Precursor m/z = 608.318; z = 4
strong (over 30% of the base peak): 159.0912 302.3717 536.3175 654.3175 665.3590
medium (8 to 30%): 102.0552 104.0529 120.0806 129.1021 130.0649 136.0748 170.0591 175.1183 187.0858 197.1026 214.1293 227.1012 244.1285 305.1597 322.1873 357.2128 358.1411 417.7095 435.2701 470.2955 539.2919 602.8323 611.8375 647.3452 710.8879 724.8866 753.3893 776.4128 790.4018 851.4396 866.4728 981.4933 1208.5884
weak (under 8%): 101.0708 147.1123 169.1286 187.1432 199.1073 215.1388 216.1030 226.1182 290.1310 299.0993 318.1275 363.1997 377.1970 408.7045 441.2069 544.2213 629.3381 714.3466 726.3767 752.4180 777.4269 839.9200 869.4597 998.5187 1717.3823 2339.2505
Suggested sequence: GRPLDDVIDKLPEMWETLFR 0.99
Modified residues: none | Elemental formula: C110H172N28O32S | Share of listed intensity explained: 76% | Bond coverage: 14 of 19 | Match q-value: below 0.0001 | Measured neutral mass: 2429.243 Da | Order taken from the database: G1-R2, P3-D5, K10-L11, P12-E13
Annotated peaks: 102.0552 immonium E, 104.0529 immonium M, 120.0806 immonium F, 159.0912 immonium W, 175.1183 y1, 187.1432 int TL-CO, 197.1026 b2-NH3, 199.1073 int PE-CO, 214.1293 b2, 215.1388 int TL, 227.1012 int PE, 244.1285 int DK, 290.1310 int MW-CO, 305.1597 y2-NH3, 318.1275 int MW, 322.1873 y2, 357.2128 int IDK, 358.1411 int PEM, 377.1970 b7²⁺, 417.7095 y6-NH3²⁺, 435.2701 y3, 470.2955 int IDKL, 536.3175 y4, 539.2919 b5, 544.2213 int PEMW, 602.8323 b11-H2O²⁺, 611.8375 b11²⁺, 647.3452 y5-H2O, 654.3175 b6, 665.3590 y5, 724.8866 b13²⁺, 753.3893 b7, 790.4018 b14²⁺, 851.4396 y6, 866.4728 b8, 981.4933 b9, 1208.5884 y9

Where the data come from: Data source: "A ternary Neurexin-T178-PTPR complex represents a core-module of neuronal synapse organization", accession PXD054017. Species listed for the study: Mus musculus and Rattus norvegicus. Brain or neuron membrane fractions solubilized in CL-91, affinity-purified, run briefly on SDS-PAGE, lanes cut in two sections, in-gel trypsin digest; nanoLC C18, acetic acid/acetonitrile gradient, Orbitrap Elite (CID top10) or Q Exactive HF-X (HCD top25), positive mode. Sample conditions: material: brain membrane fraction; treatment: none (input membranes); method: Q Exactive HF-X, HCD top25. The proteins were cleaved with trypsin. Fragmentation was done with HCD.